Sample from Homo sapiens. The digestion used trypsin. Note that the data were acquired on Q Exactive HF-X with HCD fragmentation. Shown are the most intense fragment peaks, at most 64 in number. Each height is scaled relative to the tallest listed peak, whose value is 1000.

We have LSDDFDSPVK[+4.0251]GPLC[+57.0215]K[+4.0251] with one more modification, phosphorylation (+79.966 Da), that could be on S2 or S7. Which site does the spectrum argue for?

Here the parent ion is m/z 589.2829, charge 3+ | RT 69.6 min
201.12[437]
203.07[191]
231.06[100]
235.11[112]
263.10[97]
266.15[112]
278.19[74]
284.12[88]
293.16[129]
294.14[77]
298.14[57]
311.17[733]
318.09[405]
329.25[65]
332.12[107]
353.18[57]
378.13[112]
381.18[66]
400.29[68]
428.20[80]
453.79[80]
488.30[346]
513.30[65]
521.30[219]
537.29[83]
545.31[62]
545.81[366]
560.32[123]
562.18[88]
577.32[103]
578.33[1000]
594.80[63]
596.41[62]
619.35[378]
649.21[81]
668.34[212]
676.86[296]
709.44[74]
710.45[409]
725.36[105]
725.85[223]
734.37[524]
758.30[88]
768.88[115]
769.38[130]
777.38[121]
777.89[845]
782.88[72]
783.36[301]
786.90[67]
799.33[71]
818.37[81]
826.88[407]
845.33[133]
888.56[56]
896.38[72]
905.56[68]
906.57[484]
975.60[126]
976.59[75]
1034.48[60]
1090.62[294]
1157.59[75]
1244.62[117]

b2 at 201.12, y12^2 at 725.85 and y13^2 at 783.36 will fit S7 but will not fit S2. It sits on S7: LSDDFDS[+79.9663]PVK[+4.0251]GPLC[+57.0215]K[+4.0251].

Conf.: 99%
Fragment ions: 201.12 is b2; 203.07 is int(SD); 231.06 is int(DD); 235.11 is int(DF-28); 263.10 is int(DF); 293.16 is y2-18; 294.14 is y2-17; 298.14 is b3-18; 311.17 is y2; 318.09 is int(SDD); 329.25 is int(PVK[+4.0251]); 378.13 is int(DDF); 400.29 is int(K[+4.0251]GPL); 428.20 is int(GPLC[+57.0215]); 453.79 is y8^2; 488.30 is y9-98^2; 521.30 is y4; 537.29 is y9^2; 545.81 is y10-98^2; 578.33 is y5; 594.80 is y10^2; 596.41 is int(PVK[+4.0251]GPL); 619.35 is y11-98^2; 668.34 is y11^2; 676.86 is y12-98^2; 710.45 is y6; 725.85 is y12^2; 734.37 is y13-98^2; 777.89 is y14-98^2; 783.36 is y13^2; 818.37 is y14-17^2; 826.88 is y14^2; 906.57 is y8; 1090.62 is y10-98; 1244.62 is b12-98